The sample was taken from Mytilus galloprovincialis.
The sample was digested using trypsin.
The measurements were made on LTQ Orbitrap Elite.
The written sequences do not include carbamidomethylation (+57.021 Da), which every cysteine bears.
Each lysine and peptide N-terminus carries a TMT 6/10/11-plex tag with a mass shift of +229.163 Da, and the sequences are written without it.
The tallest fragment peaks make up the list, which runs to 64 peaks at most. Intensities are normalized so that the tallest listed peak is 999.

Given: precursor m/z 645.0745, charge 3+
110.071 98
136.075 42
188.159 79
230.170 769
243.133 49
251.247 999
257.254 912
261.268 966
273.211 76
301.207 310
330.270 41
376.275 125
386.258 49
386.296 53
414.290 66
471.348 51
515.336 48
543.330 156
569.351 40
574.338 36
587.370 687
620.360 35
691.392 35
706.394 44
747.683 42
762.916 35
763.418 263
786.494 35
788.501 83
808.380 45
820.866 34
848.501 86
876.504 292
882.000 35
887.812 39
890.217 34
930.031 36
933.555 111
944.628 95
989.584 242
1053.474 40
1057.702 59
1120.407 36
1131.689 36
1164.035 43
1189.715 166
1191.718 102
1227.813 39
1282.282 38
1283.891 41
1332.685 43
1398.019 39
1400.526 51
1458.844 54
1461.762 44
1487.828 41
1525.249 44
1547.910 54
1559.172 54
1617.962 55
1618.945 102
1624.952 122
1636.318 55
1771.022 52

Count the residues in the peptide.
11 residues long.

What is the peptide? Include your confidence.
AIEYGIIKPNK
Probability: 99%

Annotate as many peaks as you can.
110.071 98 ?
136.075 42 immonium Y
188.159 79 ?
230.170 769 cleaved tag
243.133 49 ?
251.247 999 ?
257.254 912 ?
261.268 966 ?
273.211 76 a1
301.207 310 b1
330.270 41 ?
376.275 125 y1
386.258 49 ?
386.296 53 a2
414.290 66 b2
471.348 51 ?
515.336 48 a3
543.330 156 b3
569.351 40 ?
574.338 36 ?
587.370 687 y3
620.360 35 ?
691.392 35 ?
706.394 44 b4
747.683 42 ?
762.916 35 ?
763.418 263 b5
786.494 35 ?
788.501 83 ?
808.380 45 ?
820.866 34 ?
848.501 86 a6
876.504 292 b6
882.000 35 ?
887.812 39 ?
890.217 34 ?
930.031 36 ?
933.555 111 ?
944.628 95 y4
989.584 242 b7
1053.474 40 ?
1057.702 59 y5
1120.407 36 ?
1131.689 36 ?
1164.035 43 ?
1189.715 166 ?
1191.718 102 ?
1227.813 39 y7
1282.282 38 ?
1283.891 41 ?
1332.685 43 ?
1398.019 39 ?
1400.526 51 ?
1458.844 54 ?
1461.762 44 ?
1487.828 41 ?
1525.249 44 ?
1547.910 54 ?
1559.172 54 ?
1617.962 55 ?
1618.945 102 ?
1624.952 122 ?
1636.318 55 ?
1771.022 52 ?